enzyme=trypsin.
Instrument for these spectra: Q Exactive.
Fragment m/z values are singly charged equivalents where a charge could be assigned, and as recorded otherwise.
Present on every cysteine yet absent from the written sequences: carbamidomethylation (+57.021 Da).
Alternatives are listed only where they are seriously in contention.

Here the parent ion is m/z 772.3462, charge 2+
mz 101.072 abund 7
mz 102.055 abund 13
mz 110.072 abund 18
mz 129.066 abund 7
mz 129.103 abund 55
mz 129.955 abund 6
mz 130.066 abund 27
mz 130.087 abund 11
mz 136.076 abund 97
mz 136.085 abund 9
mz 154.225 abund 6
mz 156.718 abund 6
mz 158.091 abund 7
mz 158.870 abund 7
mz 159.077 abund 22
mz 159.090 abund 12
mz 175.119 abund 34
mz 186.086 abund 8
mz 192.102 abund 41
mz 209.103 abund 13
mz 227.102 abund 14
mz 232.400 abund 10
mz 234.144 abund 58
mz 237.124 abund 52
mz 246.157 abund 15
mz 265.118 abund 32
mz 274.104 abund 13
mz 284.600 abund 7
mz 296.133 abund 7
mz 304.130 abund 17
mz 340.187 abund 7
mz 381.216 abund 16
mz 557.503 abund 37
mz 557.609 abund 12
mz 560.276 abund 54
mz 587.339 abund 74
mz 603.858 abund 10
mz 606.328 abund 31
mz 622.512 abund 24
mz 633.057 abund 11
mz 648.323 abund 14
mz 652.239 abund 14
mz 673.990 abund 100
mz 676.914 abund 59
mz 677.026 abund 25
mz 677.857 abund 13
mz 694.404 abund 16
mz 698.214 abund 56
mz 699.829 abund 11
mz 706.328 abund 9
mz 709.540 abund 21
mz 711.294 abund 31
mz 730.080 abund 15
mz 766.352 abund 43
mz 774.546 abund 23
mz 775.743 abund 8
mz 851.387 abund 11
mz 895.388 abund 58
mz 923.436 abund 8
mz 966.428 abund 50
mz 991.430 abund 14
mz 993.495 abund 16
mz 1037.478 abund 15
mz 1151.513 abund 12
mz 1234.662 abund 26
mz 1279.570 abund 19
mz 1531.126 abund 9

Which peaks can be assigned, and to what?
ion	m/z
y(2) +SK	234.14
y(3) +F	381.22
y(6) +GPA	606.33
y(7) +C	766.35
y(8) +E	895.39
y(9) +A	966.43
y(10) +A	1037.48
y(11) +N	1151.51
y(13) +GA	1279.57
b(2) +YT	265.12
y(1)-18	129.10
y(1)-17	130.09
b(3)-18	304.13
a(2)	237.12
imm. E	102.06
imm. Y	136.08

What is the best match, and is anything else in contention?
YTGANAAECGPAFSK, probability 0.99

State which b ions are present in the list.
b2.

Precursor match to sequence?
The calculated value is m/z 772.3459, and the resulting error is +0.4 ppm.

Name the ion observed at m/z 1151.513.
That's y(11) at m/z 1151.513, in other words the last 11 residues (NAAECGPAFSK), charge 1+.

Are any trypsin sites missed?
Missed sites: 0.